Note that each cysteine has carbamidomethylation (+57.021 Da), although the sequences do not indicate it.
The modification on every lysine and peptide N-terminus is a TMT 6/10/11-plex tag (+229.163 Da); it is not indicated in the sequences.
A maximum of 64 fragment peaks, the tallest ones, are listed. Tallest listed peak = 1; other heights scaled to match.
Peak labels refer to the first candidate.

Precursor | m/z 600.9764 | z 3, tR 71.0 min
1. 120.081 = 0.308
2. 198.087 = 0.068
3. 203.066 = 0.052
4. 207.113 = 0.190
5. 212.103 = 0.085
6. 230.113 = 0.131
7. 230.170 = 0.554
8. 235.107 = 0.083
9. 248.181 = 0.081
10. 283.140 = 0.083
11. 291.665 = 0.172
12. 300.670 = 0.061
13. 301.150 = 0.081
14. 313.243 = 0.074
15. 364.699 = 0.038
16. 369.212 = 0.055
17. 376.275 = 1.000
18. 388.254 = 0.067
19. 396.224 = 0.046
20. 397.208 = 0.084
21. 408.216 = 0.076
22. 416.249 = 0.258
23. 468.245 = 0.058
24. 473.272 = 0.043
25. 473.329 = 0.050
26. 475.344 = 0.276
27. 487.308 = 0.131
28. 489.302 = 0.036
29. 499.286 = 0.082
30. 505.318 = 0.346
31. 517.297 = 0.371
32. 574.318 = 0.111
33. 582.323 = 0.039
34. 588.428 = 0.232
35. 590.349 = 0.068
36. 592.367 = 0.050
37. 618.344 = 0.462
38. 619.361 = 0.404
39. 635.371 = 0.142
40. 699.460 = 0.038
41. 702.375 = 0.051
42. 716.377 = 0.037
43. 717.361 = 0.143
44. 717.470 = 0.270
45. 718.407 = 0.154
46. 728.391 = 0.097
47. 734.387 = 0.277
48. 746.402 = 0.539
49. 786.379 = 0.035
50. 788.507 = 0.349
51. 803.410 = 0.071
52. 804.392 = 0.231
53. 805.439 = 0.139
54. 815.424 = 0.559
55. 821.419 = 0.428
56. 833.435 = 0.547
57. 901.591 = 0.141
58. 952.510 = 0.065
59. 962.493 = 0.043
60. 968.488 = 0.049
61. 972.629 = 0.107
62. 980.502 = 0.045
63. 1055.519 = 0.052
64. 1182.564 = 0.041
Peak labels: y1 376.275; y2 505.318; y3 619.361; y4 734.387; y5 821.419; y6 968.488; y7 1055.519; b1 416.249; b2 517.297; b3 618.344; b4 746.402; b5 833.435; b6 980.502; b8 1182.564; y2-18 487.308; y4-18 716.377; y4-17 717.361; y5-18 803.410; y5-17 804.392; b2-18 499.286; b4-18 728.391; b5-18 815.424; b6-18 962.493; a1 388.254; a2 489.302; a3 590.349; a4 718.407; a5 805.439; a6 952.510; int(SD) 203.066; int(SF-28) 207.113; int(TQ-18) 212.103; int(TQ) 230.113; int(SF) 235.107; imm(F) 120.081; tag ion 230.170
Interpretation: WTTQSFSDNEK (99%)
Mods: only the fixed ones
Intensity explained: 74%
Bond coverage: 10 of 10
Protein: Sucrase-isomaltase, intestinal (Sis, F8VQM5)
Location: 921-931

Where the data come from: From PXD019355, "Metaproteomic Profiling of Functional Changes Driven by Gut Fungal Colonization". Sample from Mus musculus. Sample conditions: material: jejunal tissue. Proteolytic enzyme: trypsin. Note that the data were acquired on Orbitrap Fusion Lumos with HCD fragmentation.